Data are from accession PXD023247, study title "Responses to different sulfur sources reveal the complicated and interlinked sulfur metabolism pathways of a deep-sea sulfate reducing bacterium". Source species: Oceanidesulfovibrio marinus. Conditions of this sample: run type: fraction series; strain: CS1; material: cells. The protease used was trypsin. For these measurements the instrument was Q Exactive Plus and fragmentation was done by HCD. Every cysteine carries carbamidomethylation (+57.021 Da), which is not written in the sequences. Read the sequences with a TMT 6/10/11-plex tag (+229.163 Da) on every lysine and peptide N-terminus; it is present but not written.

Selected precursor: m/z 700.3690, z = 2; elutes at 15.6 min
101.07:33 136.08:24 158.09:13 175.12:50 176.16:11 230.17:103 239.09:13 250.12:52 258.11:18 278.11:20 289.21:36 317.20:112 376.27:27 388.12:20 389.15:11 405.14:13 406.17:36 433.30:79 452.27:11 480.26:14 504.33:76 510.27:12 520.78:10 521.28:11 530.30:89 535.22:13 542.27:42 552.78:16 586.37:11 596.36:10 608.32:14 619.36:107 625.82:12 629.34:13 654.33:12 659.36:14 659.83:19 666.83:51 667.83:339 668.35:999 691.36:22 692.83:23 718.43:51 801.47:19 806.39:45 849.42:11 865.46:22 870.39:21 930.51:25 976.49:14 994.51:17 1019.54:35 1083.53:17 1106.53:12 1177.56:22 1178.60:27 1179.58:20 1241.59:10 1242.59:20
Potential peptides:
1. SPGGEM[Oxidation]YGK	fairly high
Elemental formula: C55[13C]8H100N12[15N]2O19S | Calculated monoisotopic mass: 1398.7219 Da | Share of listed intensity explained: 18% | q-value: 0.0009 | Precursor neutral mass: 1398.723 Da | Residues whose order the peaks leave open: P2-M6
Peak assignments: 136.08 imm(Y); 230.17 tag ion; 289.21 a1; 317.20 b1; 376.27 y1; 433.30 y2; 510.27 y8-CH4SO++; 542.27 y8++; 596.36 y3; 691.36 precursor-H2O++; 865.46 y6-CH4SO; 1019.54 y8-CH4SO; 1083.53 y8